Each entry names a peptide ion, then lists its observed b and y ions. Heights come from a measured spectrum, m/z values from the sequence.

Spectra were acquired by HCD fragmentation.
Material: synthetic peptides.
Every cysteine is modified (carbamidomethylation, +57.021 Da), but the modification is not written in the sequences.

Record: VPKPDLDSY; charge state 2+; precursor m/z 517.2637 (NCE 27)
182.081 65 y1
197.128 9 b2
269.113 50 y2
325.223 10 b3
383.211 6 b7(2+)
384.140 5 y3
426.727 10 b8(2+)
467.729 100 y8(2+)
537.303 4 b5
650.387 13 b6
709.304 22 y6
765.414 50 b7
837.399 23 y7
852.446 52 b8
934.452 73 y8

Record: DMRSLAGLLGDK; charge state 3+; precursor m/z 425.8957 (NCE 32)
147.113 40 y1
216.626 6 y4(2+)
245.608 2 b4(2+)
247.075 2 b2
262.140 28 y2
273.168 3 y5(2+)
302.150 2 b5(2+)
319.161 100 y3
337.668 2 b6(2+)
403.176 15 b3
432.245 97 y4
490.208 30 b4
515.306 7 y10(2+)
545.329 12 y5
580.826 2 y11(2+)
602.351 56 y6
603.292 45 b5
673.388 19 y7
731.350 66 b7
844.435 19 b8

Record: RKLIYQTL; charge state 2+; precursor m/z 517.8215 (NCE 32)
132.102 30 y1
233.150 81 y2
256.189 1 b4(2+)
285.203 6 b2
337.721 6 b5(2+)
361.208 4 y3
398.287 16 b3
401.750 13 b6(2+)
452.274 18 b7(2+)
511.371 56 b4
524.271 1 y4
674.435 59 b5
802.493 100 b6
903.541 9 b7

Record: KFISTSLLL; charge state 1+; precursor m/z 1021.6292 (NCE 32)
245.186 6 y2
276.171 12 b2
389.255 48 b3
476.287 27 b4
577.334 26 b5
664.366 39 b6
777.451 100 b7
890.535 92 b8

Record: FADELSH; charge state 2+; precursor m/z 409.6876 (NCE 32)
156.077 100 y1
219.113 16 b2
243.109 84 y2
334.140 4 b3
356.193 20 y3
485.235 11 y4
600.262 31 y5
671.299 31 y6

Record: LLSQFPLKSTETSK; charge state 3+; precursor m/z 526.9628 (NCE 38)
147.113 18 y1
227.175 21 b2
234.145 24 y2
335.193 20 y3
390.709 3 y7(2+)
447.251 3 y8(2+)
464.235 7 y4
495.777 44 y9(2+)
565.283 14 y5
569.311 27 y10(2+)
633.340 3 y11(2+)
652.315 48 y6
676.856 23 y12(2+)
733.398 7 y13(2+)
780.410 35 y7
893.494 20 y8
990.547 100 y9
1137.615 21 y10

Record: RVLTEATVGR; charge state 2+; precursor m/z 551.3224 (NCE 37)
175.119 94 y1
232.140 11 y2
256.177 4 b2
331.209 10 y3
369.261 4 b3
386.222 8 b7(2+)
432.257 10 y4
470.309 9 b4
503.294 58 y5
599.351 58 b5
632.336 22 y6
670.388 40 b6
733.384 55 y7
771.436 61 b7
846.468 87 y8
870.504 24 b8
927.526 33 b9
945.536 100 y9

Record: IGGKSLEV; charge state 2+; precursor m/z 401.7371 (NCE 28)
118.086 29 y1
171.113 12 b2
247.129 4 y2
343.198 3 b7(2+)
356.229 4 b4
443.261 34 b5
447.245 2 y4
556.345 8 b6
575.340 4 y5
632.361 17 y6
685.388 17 b7
689.383 100 y7

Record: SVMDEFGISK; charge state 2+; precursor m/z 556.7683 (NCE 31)
147.113 4 y1
187.108 40 b2
234.145 15 y2
318.148 1 b3
347.229 5 y3
404.250 13 y4
463.718 4 y8(2+)
551.319 16 y5
680.361 19 y6
795.388 44 y7
926.429 100 y8

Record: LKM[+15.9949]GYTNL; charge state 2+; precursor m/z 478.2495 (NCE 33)
132.102 100 y1
242.186 56 b2
246.145 34 y2
389.222 21 b3
446.243 22 b4
609.307 35 b5
710.354 41 b6
824.397 60 b7
842.408 50 y7